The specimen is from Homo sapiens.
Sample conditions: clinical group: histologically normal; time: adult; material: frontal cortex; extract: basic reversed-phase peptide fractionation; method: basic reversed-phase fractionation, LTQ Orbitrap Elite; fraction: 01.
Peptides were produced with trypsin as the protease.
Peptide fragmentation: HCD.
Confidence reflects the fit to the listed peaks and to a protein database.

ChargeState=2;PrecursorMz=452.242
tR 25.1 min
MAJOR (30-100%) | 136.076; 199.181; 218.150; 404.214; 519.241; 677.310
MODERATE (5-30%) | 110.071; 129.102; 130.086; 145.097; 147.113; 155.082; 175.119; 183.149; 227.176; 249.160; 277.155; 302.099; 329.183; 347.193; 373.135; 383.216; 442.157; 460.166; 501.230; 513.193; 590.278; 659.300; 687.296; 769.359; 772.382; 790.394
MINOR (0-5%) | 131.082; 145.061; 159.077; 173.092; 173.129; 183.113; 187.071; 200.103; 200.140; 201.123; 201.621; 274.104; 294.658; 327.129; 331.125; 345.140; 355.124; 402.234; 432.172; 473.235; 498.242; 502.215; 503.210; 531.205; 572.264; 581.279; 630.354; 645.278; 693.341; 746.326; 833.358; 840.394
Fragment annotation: y1-H2O at 129.102; y1-NH3 at 130.086; int(SA-CO) at 131.082; y1 at 147.113; int(SA) at 159.077; int(AN(+0.98)) at 187.071; a2 at 199.181; y2-H2O at 200.140; y2-NH3 at 201.123; y2 at 218.150; b2 at 227.176; int(SAN(+0.98)) at 274.104; int(N(+0.98)GE) at 302.099; y3-H2O at 329.183; int(SAN(+0.98)G) at 331.125; y3 at 347.193; int(AN(+0.98)GE) at 373.135; y4 at 404.214; y5-H2O at 501.230; y5-NH3 at 502.215; y5 at 519.241; y6-H2O at 572.264; y6 at 590.278; y7-H2O at 659.300; y7 at 677.310; y8-H2O at 772.382; y8 at 790.394
Potential peptides:
  ILSAN(+0.98)GEAK, 99%
PTMs: deamidation on N5
Formula: C38H66N10O15
Calculated monoisotopic mass: 902.4709 Da
Matched intensity: 70%
Bond coverage: 8 of 8
Taxon: Homo sapiens